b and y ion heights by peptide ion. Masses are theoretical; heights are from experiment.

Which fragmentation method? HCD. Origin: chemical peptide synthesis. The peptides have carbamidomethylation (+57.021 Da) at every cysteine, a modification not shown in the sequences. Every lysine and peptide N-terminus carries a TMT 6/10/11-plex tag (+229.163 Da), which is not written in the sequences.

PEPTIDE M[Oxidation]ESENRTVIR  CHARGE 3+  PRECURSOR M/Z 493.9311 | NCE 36
m/z 722.3228 | relInt 8 | ann b4
m/z 653.3372 | relInt 4 | ann b9 2+
m/z 596.7951 | relInt 7 | ann b8 2+
m/z 593.2802 | relInt 4 | ann b3
m/z 552.2938 | relInt 22 | ann y9 2+
m/z 547.2609 | relInt 2 | ann b7 2+
m/z 506.2482 | relInt 7 | ann b2
m/z 496.7371 | relInt 3 | ann b6 2+
m/z 488.3191 | relInt 21 | ann y4
m/z 487.7725 | relInt 30 | ann y8 2+
m/z 444.2565 | relInt 43 | ann y7 2+
m/z 387.2714 | relInt 12 | ann y3
m/z 379.7352 | relInt 100 | ann y6 2+
m/z 377.2056 | relInt 3 | ann b1
m/z 322.7137 | relInt 7 | ann y5 2+
m/z 288.2030 | relInt 9 | ann y2
m/z 175.1190 | relInt 54 | ann y1

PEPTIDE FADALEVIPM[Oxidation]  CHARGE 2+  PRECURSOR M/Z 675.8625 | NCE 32
m/z 1088.6189 | relInt 48 | ann b8
m/z 975.5349 | relInt 83 | ann b7
m/z 876.4664 | relInt 66 | ann b6
m/z 747.4238 | relInt 15 | ann b5
m/z 634.3398 | relInt 10 | ann b4
m/z 563.3027 | relInt 10 | ann b3
m/z 448.2757 | relInt 2 | ann b2
m/z 377.2386 | relInt 2 | ann b1
m/z 376.1901 | relInt 4 | ann y3
m/z 263.1060 | relInt 100 | ann y2
m/z 166.0532 | relInt 17 | ann y1

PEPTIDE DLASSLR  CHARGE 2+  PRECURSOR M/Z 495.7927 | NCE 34
m/z 816.4664 | relInt 23 | ann b6
m/z 703.3824 | relInt 80 | ann b5
m/z 646.3882 | relInt 60 | ann y6
m/z 616.3503 | relInt 33 | ann b4
m/z 533.3042 | relInt 14 | ann y5
m/z 529.3184 | relInt 30 | ann b3
m/z 462.2671 | relInt 6 | ann y4
m/z 458.2812 | relInt 19 | ann b2
m/z 375.2350 | relInt 5 | ann y3
m/z 345.1971 | relInt 38 | ann b1
m/z 288.2030 | relInt 13 | ann y2
m/z 175.1190 | relInt 100 | ann y1

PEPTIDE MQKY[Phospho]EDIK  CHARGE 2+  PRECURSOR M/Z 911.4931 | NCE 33
m/z 1446.7104 | relInt 4 | ann b7
m/z 1333.6263 | relInt 28 | ann b6
m/z 1218.5994 | relInt 4 | ann b5
m/z 1089.5569 | relInt 2 | ann b4
m/z 976.4590 | relInt 4 | ann y5
m/z 846.5272 | relInt 7 | ann b3
m/z 733.4293 | relInt 4 | ann y4
m/z 723.8588 | relInt 5 | ann b7 2+
m/z 667.3168 | relInt 14 | ann b6 2+
m/z 604.3867 | relInt 9 | ann y3
m/z 489.3598 | relInt 100 | ann y2
m/z 489.2693 | relInt 7 | ann b2
m/z 376.2757 | relInt 31 | ann y1
m/z 361.2107 | relInt 11 | ann b1

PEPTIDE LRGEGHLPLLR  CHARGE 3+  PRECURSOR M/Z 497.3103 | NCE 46
m/z 992.5839 | relInt 4 | ann b7
m/z 991.5684 | relInt 5 | ann y9
m/z 934.5469 | relInt 2 | ann y8
m/z 879.4998 | relInt 15 | ann b6
m/z 805.5043 | relInt 5 | ann y7
m/z 748.4828 | relInt 3 | ann y6
m/z 742.4409 | relInt 20 | ann b5
m/z 685.4194 | relInt 5 | ann b4
m/z 658.4060 | relInt 2 | ann b10 2+
m/z 611.4239 | relInt 13 | ann y5
m/z 545.3220 | relInt 2 | ann b8 2+
m/z 499.3554 | relInt 17 | ann b2
m/z 498.3398 | relInt 65 | ann y4
m/z 496.7956 | relInt 19 | ann b7 2+
m/z 440.2535 | relInt 69 | ann b6 2+
m/z 401.2871 | relInt 8 | ann y3
m/z 371.7241 | relInt 16 | ann b5 2+
m/z 343.2543 | relInt 13 | ann b1
m/z 343.2133 | relInt 12 | ann b4 2+
m/z 288.2030 | relInt 9 | ann y2
m/z 278.6920 | relInt 1 | ann b3 2+
m/z 250.1813 | relInt 7 | ann b2 2+
m/z 249.6736 | relInt 3 | ann y4 2+
m/z 175.1190 | relInt 100 | ann y1

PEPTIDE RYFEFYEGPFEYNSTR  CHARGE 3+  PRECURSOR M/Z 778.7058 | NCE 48
m/z 1070.4901 | relInt 15 | ann y9
m/z 972.5141 | relInt 12 | ann b5
m/z 916.4159 | relInt 19 | ann y7
m/z 825.4457 | relInt 47 | ann b4
m/z 769.3475 | relInt 29 | ann y6
m/z 696.4031 | relInt 13 | ann b3
m/z 661.3243 | relInt 18 | ann b8 2+
m/z 640.3049 | relInt 45 | ann y5
m/z 632.8137 | relInt 11 | ann b7 2+
m/z 568.2924 | relInt 15 | ann b6 2+
m/z 549.3347 | relInt 8 | ann b2
m/z 486.7607 | relInt 25 | ann b5 2+
m/z 477.2416 | relInt 18 | ann y4
m/z 413.2265 | relInt 100 | ann b4 2+
m/z 386.2713 | relInt 42 | ann b1
m/z 363.1987 | relInt 17 | ann y3
m/z 348.7052 | relInt 12 | ann b3 2+
m/z 276.1666 | relInt 11 | ann y2
m/z 275.1710 | relInt 8 | ann b2 2+
m/z 193.6393 | relInt 29 | ann b1 2+
m/z 175.1190 | relInt 75 | ann y1

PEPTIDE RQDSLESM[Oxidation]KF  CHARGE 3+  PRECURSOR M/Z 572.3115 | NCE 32
m/z 1086.5703 | relInt 15 | ann y7
m/z 1045.5476 | relInt 2 | ann b7
m/z 958.5155 | relInt 6 | ann b6
m/z 886.4542 | relInt 7 | ann y5
m/z 829.4730 | relInt 4 | ann b5
m/z 757.4116 | relInt 16 | ann y4
m/z 716.3889 | relInt 3 | ann b4
m/z 670.3796 | relInt 6 | ann y3
m/z 629.3568 | relInt 7 | ann b3
m/z 596.7951 | relInt 5 | ann b8 2+
m/z 523.3442 | relInt 18 | ann y2
m/z 523.2774 | relInt 20 | ann b7 2+
m/z 479.7614 | relInt 44 | ann b6 2+
m/z 415.2401 | relInt 12 | ann b5 2+
m/z 386.2713 | relInt 2 | ann b1
m/z 379.2094 | relInt 2 | ann y4 2+
m/z 358.6981 | relInt 10 | ann b4 2+
m/z 315.1821 | relInt 100 | ann b3 2+
m/z 257.6686 | relInt 1 | ann b2 2+
m/z 193.6393 | relInt 2 | ann b1 2+
m/z 166.0863 | relInt 4 | ann y1

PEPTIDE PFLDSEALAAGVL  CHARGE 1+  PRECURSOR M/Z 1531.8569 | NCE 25
m/z 1400.7623 | relInt 88 | ann b12
m/z 1301.6938 | relInt 46 | ann b11
m/z 1244.6724 | relInt 100 | ann b10
m/z 1173.6353 | relInt 92 | ann b9
m/z 1102.5981 | relInt 81 | ann b8
m/z 989.5141 | relInt 47 | ann b7
m/z 918.4770 | relInt 33 | ann b6
m/z 789.4344 | relInt 8 | ann b5
m/z 702.4024 | relInt 55 | ann b4
m/z 587.3754 | relInt 14 | ann b3
m/z 474.2914 | relInt 6 | ann b2

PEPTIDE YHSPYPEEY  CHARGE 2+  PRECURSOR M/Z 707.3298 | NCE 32
m/z 1232.5785 | relInt 1 | ann b8
m/z 1103.5359 | relInt 5 | ann b7
m/z 884.3672 | relInt 1 | ann y7
m/z 877.4406 | relInt 100 | ann b5
m/z 797.3352 | relInt 3 | ann y6
m/z 714.3773 | relInt 9 | ann b4
m/z 700.2825 | relInt 2 | ann y5
m/z 617.3245 | relInt 61 | ann b3
m/z 616.7929 | relInt 11 | ann b8 2+
m/z 552.2716 | relInt 19 | ann b7 2+
m/z 537.2191 | relInt 46 | ann y4
m/z 530.2924 | relInt 32 | ann b2
m/z 487.7503 | relInt 5 | ann b6 2+
m/z 440.1664 | relInt 2 | ann y3
m/z 439.2239 | relInt 37 | ann b5 2+
m/z 393.2336 | relInt 12 | ann b1
m/z 357.6923 | relInt 8 | ann b4 2+
m/z 311.1237 | relInt 5 | ann y2
m/z 182.0812 | relInt 8 | ann y1